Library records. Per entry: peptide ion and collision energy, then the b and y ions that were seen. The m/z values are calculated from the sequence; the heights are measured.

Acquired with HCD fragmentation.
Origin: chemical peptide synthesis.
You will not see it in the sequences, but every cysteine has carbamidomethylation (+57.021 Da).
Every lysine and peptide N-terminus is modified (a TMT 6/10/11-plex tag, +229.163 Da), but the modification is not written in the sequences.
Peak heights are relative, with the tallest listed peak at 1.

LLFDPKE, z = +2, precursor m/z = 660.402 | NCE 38
343.254:0.280 b1
456.338:0.170 b2
505.318:0.030 y2
586.876:0.040 b6++
602.371:1.000 y3
717.398:0.070 y4
718.434:0.640 b4
864.466:0.050 y5
977.551:0.060 y6

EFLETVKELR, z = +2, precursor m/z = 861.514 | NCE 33
175.119:0.747 y1
288.203:1.000 y2
359.213:0.989 b1
506.281:0.264 b2
682.411:0.253 y9++
717.916:0.571 b8++
748.408:0.253 b4
774.458:0.231 b9++
974.620:0.209 y6
1103.662:0.209 y7
1216.746:0.231 y8
1363.815:0.758 y9
1434.824:0.439 b8
1547.909:0.231 b9

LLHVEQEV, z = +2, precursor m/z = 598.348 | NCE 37
118.086:0.080 y1
247.129:0.020 y2
343.254:0.250 b1
346.736:0.270 b4++
375.187:0.020 y3
411.258:0.570 b5++
456.338:0.770 b2
475.287:0.300 b6++
539.808:0.090 b7++
593.397:1.000 b3
692.466:0.190 b4
821.508:0.160 b5
949.567:0.020 b6

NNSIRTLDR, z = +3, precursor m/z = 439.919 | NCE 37
175.119:1.000 y1
290.146:0.077 y2
330.693:0.026 y5++
344.213:0.244 b1
387.235:0.051 y6++
403.230:0.167 y3
407.740:0.167 b5++
430.751:0.038 y7++
458.256:0.564 b2
487.773:0.064 y8++
504.278:0.372 y4
514.806:0.090 b7++
545.288:0.539 b3
572.320:0.474 b8++
658.372:0.103 b4

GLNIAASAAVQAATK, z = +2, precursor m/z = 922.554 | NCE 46
287.192:0.430 b1
376.276:0.230 y1
400.276:0.330 b2
477.323:0.170 y2
514.319:1.000 b3
548.361:0.120 y3
619.398:0.100 y4
627.403:0.400 b4
698.440:0.360 b5
747.456:0.040 y5
769.477:0.200 b6
846.525:0.030 y6
856.509:0.170 b7
917.562:0.020 y7
927.546:0.100 b8
998.583:0.100 b9
1097.652:0.020 b10

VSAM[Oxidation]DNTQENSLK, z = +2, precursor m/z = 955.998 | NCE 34
329.239:0.892 b1
376.276:1.000 y1
416.271:0.378 b2
487.308:0.324 b3
489.360:0.297 y2
576.392:0.351 y3
634.343:0.081 b4
690.435:0.406 y4
749.370:0.270 b5
819.477:0.243 y5
863.413:0.054 b6
964.461:0.027 b7
1048.584:0.108 y7
1092.519:0.054 b8
1162.627:0.324 y8
1221.562:0.054 b9
1277.653:0.108 y9
1582.758:0.027 y12

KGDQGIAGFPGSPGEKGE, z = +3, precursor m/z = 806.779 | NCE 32
380.242:0.470 b3++
423.232:0.350 y6++
444.271:0.060 b4++
466.748:0.060 y7++
472.782:0.340 b5++
529.324:0.410 b6++
543.785:0.390 y9++
562.340:0.160 y3
564.843:0.420 b7++
587.428:0.040 b1
593.353:1.000 b8++
617.319:0.040 y10++
666.887:0.530 b9++
691.382:0.040 y4
715.414:0.010 b10++
743.925:0.050 b11++
748.404:0.080 y5
759.477:0.070 b3
787.441:0.060 b12++
845.457:0.390 y6
887.535:0.020 b4
932.489:0.060 y7
944.557:0.050 b5
989.510:0.090 y8
1057.641:0.050 b6
1086.563:0.410 y9
1128.678:0.040 b7
1185.699:0.080 b8
1233.631:0.010 y10
1290.653:0.030 y11
1332.768:0.070 b9
1361.690:0.020 y12

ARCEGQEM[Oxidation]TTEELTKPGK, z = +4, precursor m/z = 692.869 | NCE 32
373.694:0.167 b4++
376.276:0.167 y1
433.297:0.083 y2
444.308:0.167 y4++
494.831:0.250 y5++
530.350:1.000 y3
530.756:0.333 b7++
551.373:0.250 y6++
604.273:0.167 b8++
615.895:0.250 y7++
680.416:0.333 y8++
730.940:0.500 y9++
747.042:0.250 b15+++
769.842:0.083 b11++
781.464:0.250 y10++
834.364:0.083 b12++
854.981:0.083 y11++

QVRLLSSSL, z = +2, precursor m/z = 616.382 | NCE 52
132.102:0.250 y1
219.134:0.220 y2
306.166:0.010 y3
358.229:1.000 b1
363.745:0.030 b4++
420.287:0.010 b5++
457.297:0.390 b2
463.803:0.010 b6++
507.319:0.030 b7++
613.398:0.030 b3
874.536:0.020 y8

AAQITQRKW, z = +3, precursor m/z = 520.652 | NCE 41
301.207:0.190 b1
372.244:0.360 b2
423.761:0.030 y4++
499.801:0.040 b7++
500.303:1.000 b3
562.355:0.250 y2
594.856:0.020 y7++
613.387:0.240 b4
630.375:0.090 y8++
714.435:0.080 b5
842.493:0.060 b6
846.515:0.030 y4
947.562:0.050 y5
998.594:0.040 b7
1060.646:0.070 y6

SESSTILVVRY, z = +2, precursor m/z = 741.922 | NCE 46
317.202:0.120 b1
338.182:0.080 y2
437.251:0.050 y3
446.245:0.160 b2
533.277:0.160 b3
536.319:0.030 y4
620.309:0.290 b4
721.357:1.000 b5
834.441:0.530 b6
947.525:0.280 b7
1037.599:0.080 y9
1046.593:0.050 b8
1145.661:0.040 b9
1166.642:0.050 y10